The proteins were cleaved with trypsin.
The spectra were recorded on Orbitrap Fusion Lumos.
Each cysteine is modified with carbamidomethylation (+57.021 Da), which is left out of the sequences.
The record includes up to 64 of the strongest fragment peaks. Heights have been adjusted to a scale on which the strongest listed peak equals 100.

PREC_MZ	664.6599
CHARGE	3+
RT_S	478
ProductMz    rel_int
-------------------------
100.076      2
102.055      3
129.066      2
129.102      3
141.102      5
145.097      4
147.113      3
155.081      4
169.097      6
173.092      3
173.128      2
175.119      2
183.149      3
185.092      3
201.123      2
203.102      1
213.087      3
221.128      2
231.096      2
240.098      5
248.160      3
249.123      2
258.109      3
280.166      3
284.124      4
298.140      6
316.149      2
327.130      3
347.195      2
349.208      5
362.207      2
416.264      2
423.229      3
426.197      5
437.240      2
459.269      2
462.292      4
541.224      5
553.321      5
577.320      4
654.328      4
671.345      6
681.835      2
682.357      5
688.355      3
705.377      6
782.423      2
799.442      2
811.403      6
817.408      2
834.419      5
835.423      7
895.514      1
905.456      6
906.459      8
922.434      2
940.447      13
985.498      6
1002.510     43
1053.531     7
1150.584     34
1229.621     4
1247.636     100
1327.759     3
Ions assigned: {"Imm-E": 102.055, "a2": 145.097, "b2-H2O": 155.081, "b2": 173.092, "int. SL-CO": 173.128, "y1": 175.119, "int. DP-CO": 185.092, "int. SL": 201.123, "int. TE-CO": 203.102, "int. DP": 213.087, "int. TE": 231.096, "int. EQ-H2O": 240.098, "int. EQ": 258.109, "b3-H2O": 284.124, "int. SLD-H2O": 298.140, "int. SLD": 316.149, "y3": 416.264, "int. PPIE": 437.240, "y4": 553.321, "y11^2+": 681.835, "y5": 682.357, "y6": 811.403, "y7": 940.447, "y8": 1053.531, "y9": 1150.584, "y10-H2O": 1229.621, "y10": 1247.636}
Suggested sequence: ATEQSLDPPIEEEHQLR
Posterior probability: 99%
Modifications: none
Theoretical neutral mass: 1990.9596 Da
Matched intensity: 57%
Bonds covered: 11 of 16
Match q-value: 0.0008